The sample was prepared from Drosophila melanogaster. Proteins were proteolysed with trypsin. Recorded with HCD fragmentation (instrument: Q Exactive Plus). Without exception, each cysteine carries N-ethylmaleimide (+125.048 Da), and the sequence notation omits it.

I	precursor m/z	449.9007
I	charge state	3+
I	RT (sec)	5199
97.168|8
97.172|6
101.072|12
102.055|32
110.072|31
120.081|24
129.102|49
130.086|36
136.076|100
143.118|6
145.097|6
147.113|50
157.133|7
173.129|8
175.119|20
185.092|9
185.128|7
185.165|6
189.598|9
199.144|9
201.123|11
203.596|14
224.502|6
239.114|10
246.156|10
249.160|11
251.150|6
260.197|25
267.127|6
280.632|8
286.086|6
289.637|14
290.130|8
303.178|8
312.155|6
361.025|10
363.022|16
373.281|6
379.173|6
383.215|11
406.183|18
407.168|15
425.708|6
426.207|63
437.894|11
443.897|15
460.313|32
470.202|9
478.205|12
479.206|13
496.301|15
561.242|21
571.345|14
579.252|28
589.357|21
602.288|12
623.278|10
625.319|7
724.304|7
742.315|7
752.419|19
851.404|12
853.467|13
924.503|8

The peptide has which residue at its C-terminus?
It is lysine (K).

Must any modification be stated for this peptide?
No reportable modification.

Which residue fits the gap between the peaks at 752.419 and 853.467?
The separation is 101.048, consistent with threonine (T) at residue mass 101.048.

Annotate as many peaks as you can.
147.113 [y1 +K], 260.197 [y2 +L], 373.281 [y3 +L], 460.313 [y4 +S], 589.357 [y5 +E], 752.419 [y6 +Y], 853.467 [y7 +T], 924.503 [y8 +A], 129.102 [y1-H2O], 130.086 [y1-NH3], 571.345 [y5-H2O], 406.183 [b4-H2O], 407.168 [b4-NH3], 203.596 [b4-H2O^2+], 478.205 [b5-NH3], 239.114 [b5-H2O^2+], 579.252 [b6-NH3], 289.637 [b6-H2O^2+], 290.130 [b6-NH3^2+], 742.315 [b7-NH3], 479.206 [b9-H2O^2+], 101.072 [a1], 443.897 [parent-H2O^3+], 173.129 [int SL-CO], 201.123 [int SL], 102.055 [imm E], 110.072 [imm H], 136.076 [imm Y]

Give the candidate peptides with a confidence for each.
QTGHATYESLLK, probability 0.99